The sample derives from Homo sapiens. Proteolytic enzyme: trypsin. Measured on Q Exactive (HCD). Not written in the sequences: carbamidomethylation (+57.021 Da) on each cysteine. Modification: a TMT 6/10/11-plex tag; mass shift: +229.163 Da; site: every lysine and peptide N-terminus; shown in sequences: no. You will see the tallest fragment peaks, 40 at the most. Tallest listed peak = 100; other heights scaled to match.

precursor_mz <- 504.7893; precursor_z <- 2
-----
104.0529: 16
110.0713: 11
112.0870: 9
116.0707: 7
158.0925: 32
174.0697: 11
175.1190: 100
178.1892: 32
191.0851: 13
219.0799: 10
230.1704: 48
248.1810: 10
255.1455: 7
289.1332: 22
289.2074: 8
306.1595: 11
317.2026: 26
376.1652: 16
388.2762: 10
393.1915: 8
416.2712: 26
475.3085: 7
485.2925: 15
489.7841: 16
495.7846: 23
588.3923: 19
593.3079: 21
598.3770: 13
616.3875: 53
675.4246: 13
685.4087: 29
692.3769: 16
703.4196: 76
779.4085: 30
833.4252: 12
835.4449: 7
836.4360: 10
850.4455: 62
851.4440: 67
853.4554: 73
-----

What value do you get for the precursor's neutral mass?
1007.564 Da, obtained as 2 × (m/z − 1.00728).

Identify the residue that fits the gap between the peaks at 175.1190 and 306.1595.
For a gap of 131.0405, the match is methionine (M), with residue mass 131.0405.

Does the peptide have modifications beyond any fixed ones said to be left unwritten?
None to report.

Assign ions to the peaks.
mz,ion
104.0529,imm(M)
112.0870,imm(R-17)
158.0925,y1-17
175.1190,y1
191.0851,SM-28 internal
219.0799,SM internal
230.1704,cleaved tag
289.1332,y2-17
289.2074,a1
306.1595,y2
317.2026,b1
376.1652,y3-17
388.2762,a2
393.1915,y3
416.2712,b2
475.3085,a3
485.2925,b3-18
495.7846,precursor-18^2+
588.3923,a4
593.3079,y5
598.3770,b4-18
616.3875,b4
675.4246,a5
685.4087,b5-18
692.3769,y6
703.4196,b5

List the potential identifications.
SVSLSMR, probable, 95%

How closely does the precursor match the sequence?
The computed m/z is 504.7891; the error is therefore +0.4 ppm.

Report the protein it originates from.
BCL2/adenovirus E1B 19 kDa protein-interacting protein 3-like (BNIP3L, O60238), residues 164 to 170.